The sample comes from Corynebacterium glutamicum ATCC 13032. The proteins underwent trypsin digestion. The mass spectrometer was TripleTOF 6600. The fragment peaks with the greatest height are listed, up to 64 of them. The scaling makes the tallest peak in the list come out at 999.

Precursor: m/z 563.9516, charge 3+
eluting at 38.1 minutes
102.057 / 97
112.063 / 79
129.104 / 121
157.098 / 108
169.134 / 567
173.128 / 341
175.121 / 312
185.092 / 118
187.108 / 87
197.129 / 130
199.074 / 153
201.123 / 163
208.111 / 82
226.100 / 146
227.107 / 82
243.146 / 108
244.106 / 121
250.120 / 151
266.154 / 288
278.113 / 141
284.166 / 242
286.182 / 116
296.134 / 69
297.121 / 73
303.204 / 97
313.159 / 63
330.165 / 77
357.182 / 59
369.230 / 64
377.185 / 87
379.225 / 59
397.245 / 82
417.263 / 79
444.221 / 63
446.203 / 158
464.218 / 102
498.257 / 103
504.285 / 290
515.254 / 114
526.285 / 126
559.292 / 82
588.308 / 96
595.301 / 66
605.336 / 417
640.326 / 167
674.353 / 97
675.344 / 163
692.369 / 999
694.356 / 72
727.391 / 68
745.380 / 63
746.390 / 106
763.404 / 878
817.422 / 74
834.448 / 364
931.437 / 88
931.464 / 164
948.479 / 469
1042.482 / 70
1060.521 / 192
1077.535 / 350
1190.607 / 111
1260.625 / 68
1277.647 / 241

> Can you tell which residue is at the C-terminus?
That is arginine (R).

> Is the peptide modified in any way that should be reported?
Yes - acetylation on the N-terminus.

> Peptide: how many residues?
16 residues in total.

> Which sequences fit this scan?
#1 (ac)-SSPVSLENAASTSNKR 0.99

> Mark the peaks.
157.10 [internal SP-CO], 169.13 [internal PV-CO], 173.13 [internal SL-CO], 175.12 [y(1)], 185.09 [internal SP], 187.11 [internal VS], 197.13 [internal PV], 199.07 [b(2)-H2O], 201.12 [internal SL], 243.15 [internal NK], 286.18 [y(2)-NH3], 330.17 [internal SLE], 397.25 [internal PVSL], 417.26 [y(3)], 504.29 [y(4)], 526.29 [internal PVSLE], 588.31 [y(5)-NH3], 595.30 [b(6)-H2O], 605.34 [y(5)], 640.33 [internal PVSLEN], 674.35 [y(6)-H2O], 675.34 [y(6)-NH3], 692.37 [y(6)], 745.38 [y(7)-H2O], 746.39 [y(7)-NH3], 763.40 [y(7)], 817.42 [y(8)-NH3], 834.45 [y(8)], 931.46 [y(9)-NH3], 948.48 [y(9)], 1060.52 [y(10)-NH3], 1077.54 [y(10)], 1190.61 [y(11)], 1260.63 [y(12)-NH3], 1277.65 [y(12)]

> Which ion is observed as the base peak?
m/z 692.369 = y(6); the last 6 residues (STSNKR), charge 1+.

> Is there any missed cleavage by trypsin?
Total missed: 1 (after K15).